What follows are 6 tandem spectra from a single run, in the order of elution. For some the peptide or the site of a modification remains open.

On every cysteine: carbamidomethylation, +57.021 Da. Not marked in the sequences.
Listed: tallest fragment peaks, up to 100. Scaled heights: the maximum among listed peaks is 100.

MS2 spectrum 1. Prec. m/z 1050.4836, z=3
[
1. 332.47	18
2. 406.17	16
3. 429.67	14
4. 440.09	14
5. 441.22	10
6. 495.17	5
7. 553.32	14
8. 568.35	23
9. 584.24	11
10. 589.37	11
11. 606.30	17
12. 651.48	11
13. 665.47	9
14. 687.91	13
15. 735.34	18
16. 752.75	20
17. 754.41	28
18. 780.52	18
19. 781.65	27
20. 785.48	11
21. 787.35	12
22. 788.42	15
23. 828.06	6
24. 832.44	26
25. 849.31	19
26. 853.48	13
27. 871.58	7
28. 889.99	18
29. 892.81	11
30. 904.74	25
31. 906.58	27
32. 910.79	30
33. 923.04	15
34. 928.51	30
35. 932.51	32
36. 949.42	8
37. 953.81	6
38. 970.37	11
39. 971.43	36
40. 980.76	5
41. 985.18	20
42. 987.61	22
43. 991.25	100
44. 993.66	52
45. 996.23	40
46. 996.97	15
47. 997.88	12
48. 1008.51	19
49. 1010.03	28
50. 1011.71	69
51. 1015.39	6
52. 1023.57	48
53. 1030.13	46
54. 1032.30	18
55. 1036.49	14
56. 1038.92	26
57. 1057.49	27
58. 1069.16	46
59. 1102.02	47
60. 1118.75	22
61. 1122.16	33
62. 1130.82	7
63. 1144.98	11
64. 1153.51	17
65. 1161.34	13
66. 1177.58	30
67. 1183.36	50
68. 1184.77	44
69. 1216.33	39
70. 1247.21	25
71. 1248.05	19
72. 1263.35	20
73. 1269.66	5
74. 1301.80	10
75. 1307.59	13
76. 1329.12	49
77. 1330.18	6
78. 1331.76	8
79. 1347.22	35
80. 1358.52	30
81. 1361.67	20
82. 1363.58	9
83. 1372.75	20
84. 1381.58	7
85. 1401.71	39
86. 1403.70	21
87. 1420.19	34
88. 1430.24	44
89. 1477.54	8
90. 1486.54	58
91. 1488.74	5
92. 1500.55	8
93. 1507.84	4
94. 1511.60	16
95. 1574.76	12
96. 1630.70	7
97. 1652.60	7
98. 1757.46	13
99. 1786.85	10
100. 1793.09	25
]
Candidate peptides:
#1 KKSPATPQ[Deamidated]AKPEGAAGAAAEEEEDEYSGGLC, probability 45%
#2 KKSPATPQAKPEGAAGAAAEEEEDEYSGGLC picked at isotope +1, probability 30%
Deamidation and a 13C precursor both add about 1 Da.
Measured neutral mass: 3148.429 Da
Ions assigned, assuming the first:
991.25 b30³⁺
1486.54 b30²⁺
1183.36 b24²⁺
1329.12 b26²⁺
996.23 b21²⁺
832.44 b18²⁺ or b25³⁺
568.35 b11²⁺
987.61 b21-H2O²⁺
1403.70 y28²⁺
1372.75 b27²⁺
1511.60 y30²⁺
406.17 y4
923.04 b20-H2O²⁺
785.48 y7
1363.58 b27-H2O²⁺
953.81 b29³⁺
495.17 b5-NH3

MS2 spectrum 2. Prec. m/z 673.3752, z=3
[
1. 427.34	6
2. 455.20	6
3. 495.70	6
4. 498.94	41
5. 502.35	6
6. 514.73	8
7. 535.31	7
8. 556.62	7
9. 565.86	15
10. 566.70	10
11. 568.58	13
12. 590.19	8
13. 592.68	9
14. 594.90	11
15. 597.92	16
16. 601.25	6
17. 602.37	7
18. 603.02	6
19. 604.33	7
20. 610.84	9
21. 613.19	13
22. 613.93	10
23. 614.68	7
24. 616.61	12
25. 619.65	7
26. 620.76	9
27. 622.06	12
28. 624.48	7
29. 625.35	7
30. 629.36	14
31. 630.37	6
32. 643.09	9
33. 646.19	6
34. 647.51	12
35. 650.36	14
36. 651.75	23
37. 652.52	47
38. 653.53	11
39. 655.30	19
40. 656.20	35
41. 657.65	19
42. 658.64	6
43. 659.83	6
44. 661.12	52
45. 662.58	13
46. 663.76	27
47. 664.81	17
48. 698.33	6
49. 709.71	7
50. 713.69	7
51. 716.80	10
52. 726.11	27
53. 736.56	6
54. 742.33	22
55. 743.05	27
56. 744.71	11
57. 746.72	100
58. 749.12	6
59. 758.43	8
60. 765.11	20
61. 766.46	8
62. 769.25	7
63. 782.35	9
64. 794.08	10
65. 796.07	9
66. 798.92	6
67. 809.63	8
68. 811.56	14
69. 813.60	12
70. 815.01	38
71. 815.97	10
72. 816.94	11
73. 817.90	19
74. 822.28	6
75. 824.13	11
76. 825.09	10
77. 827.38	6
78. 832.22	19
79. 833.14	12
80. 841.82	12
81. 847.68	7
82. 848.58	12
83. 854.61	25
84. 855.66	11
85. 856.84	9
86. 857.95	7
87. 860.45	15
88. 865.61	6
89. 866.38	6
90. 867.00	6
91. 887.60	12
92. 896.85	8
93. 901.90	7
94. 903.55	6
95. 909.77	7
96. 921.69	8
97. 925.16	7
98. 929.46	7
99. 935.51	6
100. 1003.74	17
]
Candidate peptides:
#1 AVGKVIPELN[Deamidated]GKLTGM[Oxidation]AFR, probability 95%
Matched intensity: 14%
Measured neutral mass: 2017.104 Da
Order taken from the database: A1-K4, P7-N10, G11-K12, T14-M16, A17-R19
Ions assigned:
661.12 b13²⁺
498.94 y9²⁺
726.11 y13²⁺
832.22 y15²⁺
811.56 y7
813.60 b16²⁺
782.35 y14²⁺
698.33 y6
455.20 b5

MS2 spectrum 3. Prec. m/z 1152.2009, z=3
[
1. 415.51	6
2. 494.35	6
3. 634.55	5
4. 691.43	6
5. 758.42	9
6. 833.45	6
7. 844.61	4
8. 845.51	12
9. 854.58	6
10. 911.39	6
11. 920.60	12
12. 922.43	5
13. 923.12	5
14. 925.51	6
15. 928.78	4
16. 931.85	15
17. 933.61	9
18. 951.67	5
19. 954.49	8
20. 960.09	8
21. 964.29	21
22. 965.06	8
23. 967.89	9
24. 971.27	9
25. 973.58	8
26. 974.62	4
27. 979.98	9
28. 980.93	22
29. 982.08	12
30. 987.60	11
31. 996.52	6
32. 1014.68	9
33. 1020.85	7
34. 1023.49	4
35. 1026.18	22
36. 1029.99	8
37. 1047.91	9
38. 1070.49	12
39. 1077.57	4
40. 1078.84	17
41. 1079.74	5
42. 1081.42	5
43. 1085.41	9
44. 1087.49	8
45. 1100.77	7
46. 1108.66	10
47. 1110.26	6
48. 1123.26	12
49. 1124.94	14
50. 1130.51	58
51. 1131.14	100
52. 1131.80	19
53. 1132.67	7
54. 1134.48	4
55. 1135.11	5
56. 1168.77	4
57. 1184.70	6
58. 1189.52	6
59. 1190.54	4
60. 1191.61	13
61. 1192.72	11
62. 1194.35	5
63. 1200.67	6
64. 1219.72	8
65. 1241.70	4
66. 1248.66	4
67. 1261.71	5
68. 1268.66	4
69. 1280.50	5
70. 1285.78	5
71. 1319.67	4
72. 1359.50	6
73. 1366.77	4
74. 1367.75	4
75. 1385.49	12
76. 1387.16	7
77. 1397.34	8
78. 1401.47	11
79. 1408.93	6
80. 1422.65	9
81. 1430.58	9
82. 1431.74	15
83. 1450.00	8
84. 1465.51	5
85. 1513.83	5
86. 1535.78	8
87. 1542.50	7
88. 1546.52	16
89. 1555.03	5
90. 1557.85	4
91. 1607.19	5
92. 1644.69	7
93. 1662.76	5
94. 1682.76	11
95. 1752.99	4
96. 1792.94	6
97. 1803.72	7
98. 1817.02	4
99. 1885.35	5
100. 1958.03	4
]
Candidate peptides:
#1 LAEQAERYDDM[Oxidation]AAAMKNVTELNEPLSNEER picked at isotope +1, probability 45%
#2 LAEQAERYDDMAAAM[Oxidation]KNVTELNEPLSNEER picked at isotope +1, probability 35%
The fragments leave the site open.
Measured neutral mass: 3453.581 Da (M+1 peak)
Ions assigned, assuming the first:
1131.80 y20²⁺
1191.61 b10
1123.26 y20-H2O²⁺
1070.49 y9-NH3
987.60 y17²⁺
1682.76 b15
1192.72 b10 M+1
1047.91 y27³⁺
1430.58 y12
1087.49 y9
973.58 y8
1189.52 y21²⁺
1200.67 y10
974.62 y8 M+1
844.61 y7

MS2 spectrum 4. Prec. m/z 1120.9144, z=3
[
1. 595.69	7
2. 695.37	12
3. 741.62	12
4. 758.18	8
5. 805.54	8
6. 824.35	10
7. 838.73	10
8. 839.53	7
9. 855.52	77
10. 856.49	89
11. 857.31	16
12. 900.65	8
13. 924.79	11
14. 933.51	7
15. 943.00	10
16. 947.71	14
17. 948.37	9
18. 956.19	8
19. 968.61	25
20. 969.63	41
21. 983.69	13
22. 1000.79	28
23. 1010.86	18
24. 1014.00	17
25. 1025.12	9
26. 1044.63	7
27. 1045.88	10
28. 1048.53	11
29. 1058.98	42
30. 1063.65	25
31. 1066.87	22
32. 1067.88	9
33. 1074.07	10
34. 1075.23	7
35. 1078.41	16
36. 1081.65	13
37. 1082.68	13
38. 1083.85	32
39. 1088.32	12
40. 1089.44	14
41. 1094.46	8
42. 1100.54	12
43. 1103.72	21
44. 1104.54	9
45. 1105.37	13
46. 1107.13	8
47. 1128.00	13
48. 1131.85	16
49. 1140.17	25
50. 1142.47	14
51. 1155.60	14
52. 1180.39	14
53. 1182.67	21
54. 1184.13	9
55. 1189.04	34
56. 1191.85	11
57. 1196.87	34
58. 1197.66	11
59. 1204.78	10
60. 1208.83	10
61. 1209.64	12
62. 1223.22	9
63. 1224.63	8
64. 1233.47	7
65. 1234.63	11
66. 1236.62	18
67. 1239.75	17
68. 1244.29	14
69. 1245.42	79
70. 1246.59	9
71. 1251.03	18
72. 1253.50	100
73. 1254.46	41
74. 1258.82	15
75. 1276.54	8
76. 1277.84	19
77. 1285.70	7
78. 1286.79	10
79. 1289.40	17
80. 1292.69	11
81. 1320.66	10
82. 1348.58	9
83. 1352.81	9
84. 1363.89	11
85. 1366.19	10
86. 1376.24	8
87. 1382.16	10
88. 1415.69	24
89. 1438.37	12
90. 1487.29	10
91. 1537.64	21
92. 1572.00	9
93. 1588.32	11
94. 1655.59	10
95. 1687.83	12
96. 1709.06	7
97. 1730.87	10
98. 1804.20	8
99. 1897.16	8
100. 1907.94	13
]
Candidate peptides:
#1 VICILSHPIKN[Deamidated]TNDANSCQIIIPQNQVNR, probability 35%
#2 VICILSHPIKNTN[Deamidated]DANSCQIIIPQNQVNR, probability 25%
#3 VICILSHPIKNTNDAN[Deamidated]SCQIIIPQNQVNR, probability 10%
The fragments leave the site open.
Measured neutral mass: 3359.721 Da
Ions assigned, assuming the first:
1253.50 b22²⁺
855.52 y7
1196.87 b21²⁺
1083.85 b19²⁺
968.61 y8
1081.65 y9
1438.37 y25²⁺
1100.54 y19²⁺
1382.16 y24²⁺
1366.19 b24²⁺
1487.29 b26²⁺
1025.12 b27³⁺
805.54 b7-H2O
1276.54 b11

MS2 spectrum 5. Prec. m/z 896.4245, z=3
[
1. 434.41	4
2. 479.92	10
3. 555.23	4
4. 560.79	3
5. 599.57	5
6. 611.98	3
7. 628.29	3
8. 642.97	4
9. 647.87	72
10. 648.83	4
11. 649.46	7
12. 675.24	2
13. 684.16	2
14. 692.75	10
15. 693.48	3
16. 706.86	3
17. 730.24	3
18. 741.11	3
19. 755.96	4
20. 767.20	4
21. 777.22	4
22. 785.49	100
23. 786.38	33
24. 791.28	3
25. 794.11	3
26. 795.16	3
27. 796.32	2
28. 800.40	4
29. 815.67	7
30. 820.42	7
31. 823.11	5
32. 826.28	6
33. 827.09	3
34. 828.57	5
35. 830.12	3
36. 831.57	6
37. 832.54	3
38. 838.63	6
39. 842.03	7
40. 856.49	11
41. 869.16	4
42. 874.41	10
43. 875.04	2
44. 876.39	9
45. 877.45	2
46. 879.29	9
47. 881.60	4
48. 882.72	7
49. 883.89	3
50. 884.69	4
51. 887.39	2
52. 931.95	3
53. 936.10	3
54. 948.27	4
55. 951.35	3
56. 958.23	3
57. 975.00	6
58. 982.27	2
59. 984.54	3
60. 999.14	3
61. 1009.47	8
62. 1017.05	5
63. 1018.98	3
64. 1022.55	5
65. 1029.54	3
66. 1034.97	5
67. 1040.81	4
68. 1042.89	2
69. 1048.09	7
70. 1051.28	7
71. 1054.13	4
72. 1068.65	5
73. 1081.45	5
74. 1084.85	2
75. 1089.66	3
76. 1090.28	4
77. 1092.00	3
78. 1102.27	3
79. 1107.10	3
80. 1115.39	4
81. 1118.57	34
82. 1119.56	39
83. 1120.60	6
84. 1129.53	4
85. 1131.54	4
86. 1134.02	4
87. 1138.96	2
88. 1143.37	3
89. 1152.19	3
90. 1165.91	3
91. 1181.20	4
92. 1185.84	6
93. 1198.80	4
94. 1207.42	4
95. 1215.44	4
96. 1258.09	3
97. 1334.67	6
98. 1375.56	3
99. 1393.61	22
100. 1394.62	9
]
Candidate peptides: none found
Measured neutral mass: 2686.252 Da

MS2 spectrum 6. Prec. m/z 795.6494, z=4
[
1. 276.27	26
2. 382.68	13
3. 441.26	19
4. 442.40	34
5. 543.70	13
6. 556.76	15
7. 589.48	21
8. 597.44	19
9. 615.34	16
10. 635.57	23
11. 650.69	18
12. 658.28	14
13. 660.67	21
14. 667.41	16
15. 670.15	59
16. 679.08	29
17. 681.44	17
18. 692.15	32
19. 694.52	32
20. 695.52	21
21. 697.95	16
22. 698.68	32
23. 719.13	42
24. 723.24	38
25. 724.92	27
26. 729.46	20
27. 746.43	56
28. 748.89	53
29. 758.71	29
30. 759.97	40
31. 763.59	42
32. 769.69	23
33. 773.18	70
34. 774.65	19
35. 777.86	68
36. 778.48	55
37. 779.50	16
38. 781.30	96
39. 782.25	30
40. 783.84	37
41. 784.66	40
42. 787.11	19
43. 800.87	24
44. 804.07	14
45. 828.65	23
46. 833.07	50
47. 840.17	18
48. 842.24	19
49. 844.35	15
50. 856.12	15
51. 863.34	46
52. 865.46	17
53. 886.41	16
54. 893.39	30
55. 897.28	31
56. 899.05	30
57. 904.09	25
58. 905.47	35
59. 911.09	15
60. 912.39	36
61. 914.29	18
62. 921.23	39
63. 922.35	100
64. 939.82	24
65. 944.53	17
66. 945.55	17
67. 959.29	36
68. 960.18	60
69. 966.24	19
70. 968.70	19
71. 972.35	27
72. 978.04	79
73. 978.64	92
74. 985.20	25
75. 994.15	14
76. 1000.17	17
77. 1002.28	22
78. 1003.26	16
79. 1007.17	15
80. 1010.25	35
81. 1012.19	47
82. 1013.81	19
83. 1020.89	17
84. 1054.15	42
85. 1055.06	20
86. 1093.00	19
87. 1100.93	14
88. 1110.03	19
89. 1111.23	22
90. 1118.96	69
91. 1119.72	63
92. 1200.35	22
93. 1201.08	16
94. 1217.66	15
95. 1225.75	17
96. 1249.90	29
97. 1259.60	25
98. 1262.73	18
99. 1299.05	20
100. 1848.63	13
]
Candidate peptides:
#1 LGVTADDVKNVIIWGNHSSTQYPDVN[Deamidated]HAK, probability 65%
#2 LGVTADDVKNVIIWGN[Deamidated]HSSTQYPDVNHAK, probability 20%
The fragments leave the site open.
Measured neutral mass: 3178.568 Da
Ions assigned, assuming the first:
781.30 y7
978.04 y17²⁺
1118.96 b21²⁺
670.15 b13²⁺ or b19³⁺
746.43 b21³⁺
833.07 b23³⁺
1012.19 b28³⁺
921.23 y16²⁺
723.24 y19³⁺
442.40 b5
782.25 y7 M+1
828.65 y15²⁺
1200.35 b22²⁺
1225.75 b12
944.53 y8
556.76 b11²⁺
804.07 y21³⁺

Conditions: The sample material stems from Rattus norvegicus. Experimental condition: strain: Brown Norway; material: retina; health: ocular hypertension; treatment: hypertonic saline episcleral vein injection; time: 3 weeks after ocular hypertension. The digesting enzyme was trypsin. The mass spectrometer used for acquisition was LTQ Orbitrap Velos. MS2 resolution: low (0.5 m/z tolerance).